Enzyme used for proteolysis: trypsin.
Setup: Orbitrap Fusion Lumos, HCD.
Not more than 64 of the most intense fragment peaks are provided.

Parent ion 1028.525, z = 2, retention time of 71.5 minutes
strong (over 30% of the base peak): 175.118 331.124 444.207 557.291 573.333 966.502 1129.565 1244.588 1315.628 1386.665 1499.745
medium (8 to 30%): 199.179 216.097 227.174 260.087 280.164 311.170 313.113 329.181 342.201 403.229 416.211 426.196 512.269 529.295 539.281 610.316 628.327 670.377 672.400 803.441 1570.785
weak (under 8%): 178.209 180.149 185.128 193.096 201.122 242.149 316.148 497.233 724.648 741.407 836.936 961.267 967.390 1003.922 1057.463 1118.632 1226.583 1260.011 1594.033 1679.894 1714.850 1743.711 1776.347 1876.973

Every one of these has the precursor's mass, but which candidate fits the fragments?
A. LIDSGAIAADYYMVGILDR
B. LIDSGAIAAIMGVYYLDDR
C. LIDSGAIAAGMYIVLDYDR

A - LIDSGAIAADYYMVGILDR. A count of matched b and y ions gives 18 for A, 12 for B and 12 for C.

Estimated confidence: confident, 99%
Peak assignments:
m/z 1386.665: y12
m/z 1315.628: y11
m/z 331.124: internal DSGA
m/z 573.333: y5
m/z 1129.565: y9
m/z 1244.588: y10
m/z 557.291: b6
m/z 175.118: y1
m/z 966.502: y8
m/z 1499.745: y13
m/z 199.179: a2
m/z 803.441: y7
m/z 539.281: b6-H2O
m/z 403.229: y3
m/z 329.181: internal SGAI
m/z 672.400: y6
m/z 342.201: b3
m/z 227.174: b2
m/z 529.295: a6
m/z 216.097: internal SGA
m/z 260.087: internal DSG
m/z 1570.785: y14
m/z 670.377: b7
m/z 741.407: b8
m/z 316.148: internal IDS
m/z 242.149: internal GAI
m/z 1714.850: y16
m/z 1226.583: y10-H2O
m/z 185.128: internal AI